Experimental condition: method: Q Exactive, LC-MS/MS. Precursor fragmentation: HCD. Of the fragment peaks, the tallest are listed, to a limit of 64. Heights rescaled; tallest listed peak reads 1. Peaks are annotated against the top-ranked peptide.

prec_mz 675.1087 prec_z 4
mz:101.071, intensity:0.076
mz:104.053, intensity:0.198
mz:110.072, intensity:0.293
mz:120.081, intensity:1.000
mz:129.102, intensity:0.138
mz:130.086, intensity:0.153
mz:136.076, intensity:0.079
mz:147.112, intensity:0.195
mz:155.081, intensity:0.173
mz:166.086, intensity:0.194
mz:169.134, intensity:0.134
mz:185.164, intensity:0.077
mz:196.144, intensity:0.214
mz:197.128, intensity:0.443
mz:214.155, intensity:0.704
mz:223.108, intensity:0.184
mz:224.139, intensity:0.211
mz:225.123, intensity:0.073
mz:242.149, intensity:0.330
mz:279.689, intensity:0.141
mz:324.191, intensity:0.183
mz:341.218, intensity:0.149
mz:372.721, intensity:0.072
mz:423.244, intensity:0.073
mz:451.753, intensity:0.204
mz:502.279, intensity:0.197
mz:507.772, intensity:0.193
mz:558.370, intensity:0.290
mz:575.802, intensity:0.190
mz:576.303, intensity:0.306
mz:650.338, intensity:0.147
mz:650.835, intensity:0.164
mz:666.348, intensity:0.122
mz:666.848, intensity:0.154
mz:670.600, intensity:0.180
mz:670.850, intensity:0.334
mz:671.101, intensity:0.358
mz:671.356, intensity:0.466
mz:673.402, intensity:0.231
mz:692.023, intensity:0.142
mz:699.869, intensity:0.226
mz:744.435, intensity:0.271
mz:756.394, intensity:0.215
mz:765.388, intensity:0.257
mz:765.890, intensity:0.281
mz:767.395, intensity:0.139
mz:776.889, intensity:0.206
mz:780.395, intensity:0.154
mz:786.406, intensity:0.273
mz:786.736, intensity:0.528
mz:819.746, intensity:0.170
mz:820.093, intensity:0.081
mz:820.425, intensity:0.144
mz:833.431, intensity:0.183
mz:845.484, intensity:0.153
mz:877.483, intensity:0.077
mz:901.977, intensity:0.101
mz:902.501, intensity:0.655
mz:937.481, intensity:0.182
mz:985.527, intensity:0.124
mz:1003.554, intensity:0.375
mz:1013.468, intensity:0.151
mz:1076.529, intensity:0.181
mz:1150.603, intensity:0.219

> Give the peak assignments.
y1 147.112; y5 558.370; y5 2+ 279.689; y6 673.402; y7 744.435; y7 2+ 372.721; y8 845.484; y8 2+ 423.244; y9 902.501; y9 2+ 451.753; y10 1003.554; y10 2+ 502.279; y11 1150.603; y15 2+ 776.889; y16 2+ 833.431; y18 2+ 937.481; y20 3+ 692.023; y22 3+ 767.395; y23 3+ 786.406; b2 242.149; b3 341.218; y1-H2O 129.102; y1-NH3 130.086; y10-H2O 985.527; b2-H2O 224.139; b2-NH3 225.123; b3-NH3 324.191; b9-H2O 877.483; b10-H2O 2+ 507.772; b13-H2O 2+ 650.338; b13-NH3 2+ 650.835; b14-H2O 2+ 699.869; b15-H2O 2+ 765.388; b15-NH3 2+ 765.890; a1 101.071; a2 214.155; prec-H2O 4+ 670.600; prec-NH3 4+ 670.850; GP internal 155.081; immonium M 104.053; immonium H 110.072; immonium F 120.081; prec-NH3 4+ 13C 671.101; prec-NH3 4+ 13C2 671.356; y23 3+ 13C 786.736

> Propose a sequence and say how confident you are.
QLVGPESIAHIGDVMFTGTADGRVVK, secure

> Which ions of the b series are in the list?
b2 and b3.

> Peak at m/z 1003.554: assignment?
At m/z 1003.554 the ion is y10, which denotes the last 10 residues (TGTADGRVVK), charge 1+.